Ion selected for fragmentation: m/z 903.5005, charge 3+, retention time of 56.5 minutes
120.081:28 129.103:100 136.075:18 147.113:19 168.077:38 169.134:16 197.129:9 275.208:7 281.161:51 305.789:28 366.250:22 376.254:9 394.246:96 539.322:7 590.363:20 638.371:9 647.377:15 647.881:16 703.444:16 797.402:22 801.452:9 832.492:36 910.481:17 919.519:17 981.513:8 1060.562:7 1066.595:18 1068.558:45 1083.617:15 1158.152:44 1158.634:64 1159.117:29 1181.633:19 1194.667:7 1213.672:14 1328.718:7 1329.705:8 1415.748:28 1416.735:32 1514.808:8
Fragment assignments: 147.113 (y1 +K); 275.208 (y2 +K); 376.254 (y3 +T); 539.322 (y4 +Y); 797.402 (y6 +EE); 910.481 (y7 +L); 981.513 (y8 +A); 1068.558 (y9 +S); 1181.633 (y10 +L); 1328.718 (y11 +F); 1415.748 (y12 +S); 1514.808 (y13 +V); 832.492 (b8); 919.519 (b9 +S); 1066.595 (b10 +F); 1194.667 (b11 +K); 647.377 (b12(2+) +V); 129.103 (y1-H2O); 168.077 (b2-H2O); 281.161 (b3-H2O); 394.246 (b4-H2O); 590.363 (b6-H2O); 703.444 (b7-H2O); 638.371 (b12-H2O(2+)); 1158.634 (b21-NH3(2+)); 169.134 (internal PV-CO); 197.129 (internal PV); 120.081 (immonium F); 136.075 (immonium Y); 647.881 (b12(2+) iso1)
Putative peptide: QGLLPVLE(-18.01)SFKVSFLSALEEYTKK - 40%; alternatively QGLLPVLES(-18.01)FKVSFLSALEEYTKK - 25%
Positional isomers that this scan does not fully resolve.
Observed mass: 2707.480 Da

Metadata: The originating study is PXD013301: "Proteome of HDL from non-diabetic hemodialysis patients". The sample derives from Homo sapiens. Sample conditions: material: HDL from plasma; clinical group: hemodialysis, non-diabetic. Proteolysis was carried out with trypsin. The instrument in this experiment was Q Exactive.